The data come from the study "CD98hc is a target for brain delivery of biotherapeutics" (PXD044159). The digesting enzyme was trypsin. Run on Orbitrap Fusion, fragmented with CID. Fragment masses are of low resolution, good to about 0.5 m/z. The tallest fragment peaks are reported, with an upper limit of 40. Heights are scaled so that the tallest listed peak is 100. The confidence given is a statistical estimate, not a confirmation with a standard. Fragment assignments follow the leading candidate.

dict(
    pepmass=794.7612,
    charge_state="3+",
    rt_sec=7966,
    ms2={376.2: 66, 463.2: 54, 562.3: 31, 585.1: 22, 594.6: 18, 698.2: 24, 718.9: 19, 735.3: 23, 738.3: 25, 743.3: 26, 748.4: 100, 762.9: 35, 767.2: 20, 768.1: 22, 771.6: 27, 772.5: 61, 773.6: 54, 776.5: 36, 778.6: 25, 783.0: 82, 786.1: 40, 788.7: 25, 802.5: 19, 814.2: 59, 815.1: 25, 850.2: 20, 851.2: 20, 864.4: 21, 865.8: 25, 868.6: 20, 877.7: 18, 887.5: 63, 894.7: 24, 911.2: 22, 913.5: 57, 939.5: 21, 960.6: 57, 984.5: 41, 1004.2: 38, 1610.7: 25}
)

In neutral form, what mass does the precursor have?
2381.262 Da, found by subtracting 1.00728 from the m/z and multiplying the difference by 3.

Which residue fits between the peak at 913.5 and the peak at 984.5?
Peak-to-peak difference 71.0; matches alanine (A), residue mass 71.0.

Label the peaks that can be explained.
376.2 y1 | 463.2 y2 | 562.3 y3 | 772.5 y5 | 887.5 y6 | 735.3 y11++ | 743.3 b5 | 913.5 b7 | 984.5 b8 | 748.4 b12++ | 1610.7 b13 | 911.2 b15++ | 960.6 b16++ | 1004.2 b17++ | 788.7 prec-H2O+++

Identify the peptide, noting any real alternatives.
[+229.1629]-GDEVIAVASM[+15.9949]NYDPIVSK[+229.1629] (near certain, 99%)

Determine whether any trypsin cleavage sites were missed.
Zero.

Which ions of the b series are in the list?
b5, b7, b8, b12, b13, b15, b16 and b17.

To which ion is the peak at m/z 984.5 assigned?
m/z 984.5 is assigned as b8, that is, the first 8 residues (GDEVIAVA), charge 1+.

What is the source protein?
Apoptosis-inducing factor 3 (AIFM3, Q96NN9), residues 552 to 569.